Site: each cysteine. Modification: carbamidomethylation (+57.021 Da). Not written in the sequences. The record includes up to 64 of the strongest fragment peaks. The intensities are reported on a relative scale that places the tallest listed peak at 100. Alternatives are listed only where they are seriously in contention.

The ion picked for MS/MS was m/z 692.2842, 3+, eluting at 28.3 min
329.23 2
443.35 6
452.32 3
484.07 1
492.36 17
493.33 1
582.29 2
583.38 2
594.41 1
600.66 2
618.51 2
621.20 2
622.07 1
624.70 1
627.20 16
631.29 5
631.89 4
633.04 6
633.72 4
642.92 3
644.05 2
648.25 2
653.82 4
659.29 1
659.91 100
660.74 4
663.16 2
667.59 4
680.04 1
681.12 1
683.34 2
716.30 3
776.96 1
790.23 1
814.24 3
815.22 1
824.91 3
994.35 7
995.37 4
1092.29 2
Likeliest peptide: GFS[Phospho]GQRTPT[Phospho]PPRHS[Phospho]PGR (0.45); GFSGQRT[Phospho]PT[Phospho]PPRHS[Phospho]PGR (0.45)
Protein match: Rootletin (Crocc, Q8CJ40) | Location: 488-504 | Measured neutral mass: 2073.831 Da
Interpreted peaks for the first candidate: 659.91 precursor-H3PO4(3+) | 492.36 y8(2+) | 994.35 b9-H3PO4 | 443.35 y8-H3PO4(2+) | 631.29 y10(2+) | 995.37 b9-H3PO4 M+1 | 716.30 b7-H3PO4 | 814.24 b7 | 824.91 b14-H3PO4(2+) | 582.29 y10-H3PO4(2+) | 815.22 b7 M+1

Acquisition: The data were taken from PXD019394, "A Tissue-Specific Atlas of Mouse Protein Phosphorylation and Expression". This sample is of Mus musculus origin. Conditions of this sample: run type: fraction series; material: testis; extract: phosphopeptides, SCX-IMAC enrichment; fraction: 11. Proteolysis: trypsin. Fragmentation by CID; spectra measured on LTQ Orbitrap. Fragment masses are of low resolution, good to about 0.5 m/z.